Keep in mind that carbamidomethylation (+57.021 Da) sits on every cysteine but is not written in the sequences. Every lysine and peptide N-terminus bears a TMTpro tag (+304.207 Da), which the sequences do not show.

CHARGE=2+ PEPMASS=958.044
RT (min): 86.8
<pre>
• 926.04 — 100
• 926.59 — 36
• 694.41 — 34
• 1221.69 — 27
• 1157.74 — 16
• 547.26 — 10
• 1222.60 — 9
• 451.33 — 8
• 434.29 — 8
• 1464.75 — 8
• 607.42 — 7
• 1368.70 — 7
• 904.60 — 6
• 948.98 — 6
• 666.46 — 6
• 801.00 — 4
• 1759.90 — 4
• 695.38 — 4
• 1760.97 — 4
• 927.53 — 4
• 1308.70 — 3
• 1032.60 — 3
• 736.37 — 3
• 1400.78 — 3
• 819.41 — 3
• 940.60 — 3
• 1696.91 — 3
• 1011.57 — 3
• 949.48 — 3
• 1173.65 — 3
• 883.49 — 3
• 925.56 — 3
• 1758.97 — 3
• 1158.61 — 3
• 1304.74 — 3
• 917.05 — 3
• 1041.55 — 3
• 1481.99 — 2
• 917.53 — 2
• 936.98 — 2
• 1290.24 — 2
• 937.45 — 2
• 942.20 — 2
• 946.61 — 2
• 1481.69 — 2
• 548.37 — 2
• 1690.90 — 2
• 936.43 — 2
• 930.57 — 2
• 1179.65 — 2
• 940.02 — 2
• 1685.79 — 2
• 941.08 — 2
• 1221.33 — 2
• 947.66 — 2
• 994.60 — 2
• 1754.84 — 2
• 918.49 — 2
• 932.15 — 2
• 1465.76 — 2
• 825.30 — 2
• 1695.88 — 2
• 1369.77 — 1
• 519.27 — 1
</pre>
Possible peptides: {"ELFPIQM[Oxidation]EGVK": "99%"}
Mods: oxidation on M7
Molecular formula: C75[13C]14H145N15[15N]4O24S
Explained intensity: 38%
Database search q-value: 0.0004
Species: Homo sapiens
Order not shown by the fragments: P4-I5, G9-V10
Assigned peaks: y1 = 451.33, b2 = 547.26, b2 isotope = 548.37, y3 = 607.42, a3 = 666.46, b3 = 694.41, b3 isotope = 695.38, y4 = 736.37, y5 = 883.49, b5 = 904.60, precursor-H2O++ = 948.98, y6 = 1011.57, b6 = 1032.60, b7 = 1179.65, y8 = 1221.69, y8 isotope = 1222.60, b8 = 1308.70, y9 = 1368.70, y9 isotope = 1369.77, b10 = 1464.75, b10 isotope = 1465.76, y10 = 1481.99

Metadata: This one is from Homo sapiens. Experimental condition: strain: Ramos; material: cells; extract: streptavidin enrichment of probe-labelled proteins (protein-directed ABPP); method: TMT multiplex, MS3, Orbitrap; multiplexed conditions: DMSO or competitors FWG-1A, FWG-1B, FWG-2A, FWG-2B (50 µM, 3 h) followed by alkyne probes FWG-3A, FWG-3B, FWG-4A, FWG-4B (10 µM, 1 h); fraction: 07. Digestion: trypsin. Fragmentation was carried out by CID. Fragment m/z values are accurate only to about 0.5.